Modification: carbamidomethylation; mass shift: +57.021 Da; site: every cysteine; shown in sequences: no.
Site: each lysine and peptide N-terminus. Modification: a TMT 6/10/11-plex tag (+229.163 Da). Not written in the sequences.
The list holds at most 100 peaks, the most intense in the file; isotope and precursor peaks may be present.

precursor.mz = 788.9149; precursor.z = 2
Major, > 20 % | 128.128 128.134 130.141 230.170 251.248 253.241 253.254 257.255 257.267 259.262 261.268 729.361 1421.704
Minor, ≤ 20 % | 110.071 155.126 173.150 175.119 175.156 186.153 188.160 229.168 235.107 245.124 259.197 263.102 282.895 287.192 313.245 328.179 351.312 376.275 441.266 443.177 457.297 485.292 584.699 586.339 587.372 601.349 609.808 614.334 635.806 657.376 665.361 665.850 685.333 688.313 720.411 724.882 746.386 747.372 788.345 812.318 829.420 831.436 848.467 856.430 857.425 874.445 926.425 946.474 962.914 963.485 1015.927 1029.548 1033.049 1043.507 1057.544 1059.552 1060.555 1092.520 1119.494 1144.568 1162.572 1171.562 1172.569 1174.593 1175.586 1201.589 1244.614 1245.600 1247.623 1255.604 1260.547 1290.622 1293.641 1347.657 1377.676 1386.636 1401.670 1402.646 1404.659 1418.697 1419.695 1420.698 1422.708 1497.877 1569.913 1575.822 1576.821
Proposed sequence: GPTEDQKDTQ (prob. 0.90)
Molecular formula: C60[13C]8H111N15[15N]2O25; Calculated monoisotopic mass: 1575.8146 Da; Precursor error: +0.4 ppm; Explained intensity: 30%; Bond coverage: 6 of 9; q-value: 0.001; Measured neutral mass: 1575.815 Da; Order taken from the database: P2-T3, K7-D8, T9-Q10
Fragment annotation:
720.411: y4
848.467: y5
963.485: y6
1092.520: y7
1290.622: y9
287.192: b1
485.292: b3
614.334: b4
729.361: b5
857.425: b6
665.361: b8 2+
831.436: y5-NH3
946.474: y6-NH3
1175.586: y8-H2O
259.197: a1
457.297: a3
586.339: a4
829.420: a6
1576.821: precursor
230.170: whole tag
128.128: tag reporter
128.134: tag reporter
130.141: tag reporter

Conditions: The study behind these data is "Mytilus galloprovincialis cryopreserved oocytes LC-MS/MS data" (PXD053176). The sample originates from Mytilus galloprovincialis. The sample: material: oocytes; multiplexed conditions: seawater control, DMSO 1.5 M, ethylene glycol 1.5 M, each cryoprotectant with flash freezing or monitored slow freezing; fraction: 1. Peptides were produced with trypsin as the protease. For these measurements the instrument was LTQ Orbitrap Elite.